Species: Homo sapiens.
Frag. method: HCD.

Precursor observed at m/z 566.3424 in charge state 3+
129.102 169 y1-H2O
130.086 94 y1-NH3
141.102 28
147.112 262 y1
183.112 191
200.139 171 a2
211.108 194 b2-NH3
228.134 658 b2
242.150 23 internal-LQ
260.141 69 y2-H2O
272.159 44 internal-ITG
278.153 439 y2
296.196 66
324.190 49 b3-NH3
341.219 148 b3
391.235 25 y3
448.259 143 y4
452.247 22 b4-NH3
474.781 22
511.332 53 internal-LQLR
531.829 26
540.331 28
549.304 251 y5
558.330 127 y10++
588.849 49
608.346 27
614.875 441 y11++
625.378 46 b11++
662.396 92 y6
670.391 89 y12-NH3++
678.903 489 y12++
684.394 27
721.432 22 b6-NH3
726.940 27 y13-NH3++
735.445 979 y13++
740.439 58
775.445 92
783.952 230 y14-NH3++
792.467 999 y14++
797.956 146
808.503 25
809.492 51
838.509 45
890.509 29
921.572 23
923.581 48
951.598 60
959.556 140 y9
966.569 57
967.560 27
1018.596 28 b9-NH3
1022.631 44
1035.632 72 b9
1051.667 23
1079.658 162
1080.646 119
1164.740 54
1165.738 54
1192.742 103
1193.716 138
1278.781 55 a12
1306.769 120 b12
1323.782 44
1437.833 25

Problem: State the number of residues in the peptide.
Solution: Number of residues: 15.

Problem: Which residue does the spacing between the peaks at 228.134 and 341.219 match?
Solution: Observed difference: 113.085. Matching residue: leucine or isoleucine (L/I). Residue mass: 113.084.

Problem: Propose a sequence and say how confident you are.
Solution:
- INLQLRPSLITGIMK, confident, 99%

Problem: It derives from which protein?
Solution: Glutathione S-transferase kappa 1 (GSTK1, Q9Y2Q3), residues 35 to 49.

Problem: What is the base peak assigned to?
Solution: That's y14++ at m/z 792.467, in other words the last 14 residues (NLQLRPSLITGIMK), charge 2+.

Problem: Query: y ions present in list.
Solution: y1, y2, y3, y4, y5, y6, y9, y10, y11, y12, y13 and y14.

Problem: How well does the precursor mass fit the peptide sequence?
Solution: The computed m/z is 566.3429; the error is therefore -0.9 ppm.